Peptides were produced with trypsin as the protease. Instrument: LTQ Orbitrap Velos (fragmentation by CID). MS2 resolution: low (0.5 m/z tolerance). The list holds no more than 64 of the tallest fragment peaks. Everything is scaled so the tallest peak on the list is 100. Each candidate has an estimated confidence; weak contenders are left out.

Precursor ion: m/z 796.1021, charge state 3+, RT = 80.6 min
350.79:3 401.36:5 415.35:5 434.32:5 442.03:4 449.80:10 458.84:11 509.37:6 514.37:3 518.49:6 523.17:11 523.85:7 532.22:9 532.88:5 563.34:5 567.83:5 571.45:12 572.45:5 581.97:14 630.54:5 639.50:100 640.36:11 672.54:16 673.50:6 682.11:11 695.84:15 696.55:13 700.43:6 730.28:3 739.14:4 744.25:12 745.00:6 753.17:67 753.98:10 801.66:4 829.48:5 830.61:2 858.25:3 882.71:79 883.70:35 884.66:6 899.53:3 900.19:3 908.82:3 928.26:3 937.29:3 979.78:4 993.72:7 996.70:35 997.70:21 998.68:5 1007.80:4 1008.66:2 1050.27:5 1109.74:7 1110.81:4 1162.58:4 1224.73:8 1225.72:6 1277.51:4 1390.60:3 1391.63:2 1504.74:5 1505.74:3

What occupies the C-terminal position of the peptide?
Residue: arginine (R).

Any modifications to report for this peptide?
Yes (an iTRAQ 8-plex tag on the N-terminus).

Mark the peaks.
401.36 is y3 +ILR; 514.37 is y4 +I; 571.45 is y5 +G; 672.54 is y6 +T; 882.71 is y8 +PL; 442.03 is y8²⁺; 996.70 is y9 +N; 1109.74 is y10 +I; 1224.73 is y11 +D; 434.32 is b1 +(+304.21)-E; 563.34 is b2 +E; 700.43 is b3 +H; 350.79 is b3²⁺; 829.48 is b4 +E; 415.35 is b4²⁺; 458.84 is b5²⁺ +S; 532.22 is b6²⁺ +F; 1162.58 is b7 +V; 581.97 is b7²⁺; 639.50 is b8²⁺ +D; 1390.60 is b9 +I; 695.84 is b9²⁺; 1504.74 is b10 +N; 753.17 is b10²⁺; 993.72 is b15²⁺; 1050.27 is b16²⁺ +I; 449.80 is b5-H2O²⁺; 744.25 is b10-H2O²⁺ or b10-NH3²⁺; 572.45 is y5 13C; 673.50 is y6 13C; 830.61 is b4 13C; 883.70 is y8 13C; 997.70 is y9 13C; 1110.81 is y10 13C; 1225.72 is y11 13C; 1391.63 is b9 13C; 1505.74 is b10 13C

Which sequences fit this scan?
1) (+304.21)-EEHESFVDINPLTGIILR (confidence 0.99)